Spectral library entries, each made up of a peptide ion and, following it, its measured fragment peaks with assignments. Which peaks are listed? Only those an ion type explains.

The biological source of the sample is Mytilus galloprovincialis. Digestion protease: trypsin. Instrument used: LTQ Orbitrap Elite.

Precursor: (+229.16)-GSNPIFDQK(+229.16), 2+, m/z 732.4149
m/z 120.080: 4 (immonium F); m/z 230.170: 100 (cleaved tag); m/z 259.196: 5 (a1);
m/z 287.191: 12 (b1); m/z 346.228: 13 (a2); m/z 374.223: 19 (b2);
m/z 376.274: 25 (y1); m/z 460.270: 19 (a3); m/z 473.237: 3 (internal-PIFD);
m/z 487.306: 8 (y2-NH3); m/z 488.266: 51 (b3); m/z 504.333: 34 (y2);
m/z 585.317: 21 (b4); m/z 619.358: 14 (y3); m/z 670.407: 20 (a5);
m/z 698.402: 16 (b5); m/z 766.427: 22 (y4); m/z 845.463: 6 (b6);
m/z 960.495: 28 (b7); m/z 976.565: 18 (y6); m/z 1088.552: 5 (b8)
Match confidence: 0.99

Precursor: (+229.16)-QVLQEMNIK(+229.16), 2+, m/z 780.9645
m/z 230.170: 100 (cleaved tag); m/z 330.234: 32 (a1); m/z 358.229: 78 (b1);
m/z 376.276: 26 (y1); m/z 429.302: 13 (a2); m/z 457.297: 42 (b2);
m/z 489.360: 11 (y2); m/z 570.381: 24 (b3); m/z 603.404: 10 (y3);
m/z 670.446: 5 (a4); m/z 698.440: 15 (b4); m/z 734.443: 12 (y4);
m/z 799.488: 6 (a5); m/z 827.482: 24 (b5); m/z 863.490: 6 (y5);
m/z 958.520: 7 (b6); m/z 991.544: 7 (y6); m/z 1072.564: 8 (b7)
Match confidence: 0.99